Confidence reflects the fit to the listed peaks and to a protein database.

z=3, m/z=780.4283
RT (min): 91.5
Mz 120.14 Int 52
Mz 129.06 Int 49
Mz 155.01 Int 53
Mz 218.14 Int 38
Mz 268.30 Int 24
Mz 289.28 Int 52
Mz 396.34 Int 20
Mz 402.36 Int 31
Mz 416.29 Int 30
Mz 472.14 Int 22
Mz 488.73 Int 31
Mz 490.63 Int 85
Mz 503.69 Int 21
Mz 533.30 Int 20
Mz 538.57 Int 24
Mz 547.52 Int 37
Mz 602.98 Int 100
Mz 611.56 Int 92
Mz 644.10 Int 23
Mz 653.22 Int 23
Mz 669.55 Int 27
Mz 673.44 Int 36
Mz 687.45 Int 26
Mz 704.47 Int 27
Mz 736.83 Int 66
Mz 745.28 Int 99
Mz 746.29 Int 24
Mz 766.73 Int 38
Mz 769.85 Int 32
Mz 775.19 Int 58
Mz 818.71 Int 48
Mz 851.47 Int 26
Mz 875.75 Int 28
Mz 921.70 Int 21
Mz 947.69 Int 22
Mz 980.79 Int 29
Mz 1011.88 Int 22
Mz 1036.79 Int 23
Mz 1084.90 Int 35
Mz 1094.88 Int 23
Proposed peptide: [+43.0058]-KFNSAIFPGLQGGPLMHVIAAK (65%)
Assignments:
y2 +AK	218.14
y3 +A	289.28
y4 +I	402.36
y9(2+)	490.63
y10 +G	1036.79
y11(2+) +G	547.52
y12(2+) +Q	611.56
y15(2+) +PGL	745.28
y16(2+) +F	818.71
y21(2+)	1084.90
b6	704.47
b9(2+) +FPG	503.69
b3-NH3	416.29
b6-NH3	687.45
b7 or b16(2+)	851.47
imm F	120.14

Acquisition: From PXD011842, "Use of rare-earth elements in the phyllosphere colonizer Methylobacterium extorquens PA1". The sample derives from Methylorubrum extorquens PA1. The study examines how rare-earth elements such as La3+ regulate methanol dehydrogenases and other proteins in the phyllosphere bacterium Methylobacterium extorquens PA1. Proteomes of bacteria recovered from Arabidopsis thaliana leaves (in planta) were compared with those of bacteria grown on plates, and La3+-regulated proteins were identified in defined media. Cleavage enzyme: trypsin. Recorded with HCD fragmentation (instrument: Orbitrap Fusion). Expect fragment mass errors of up to 0.5 m/z.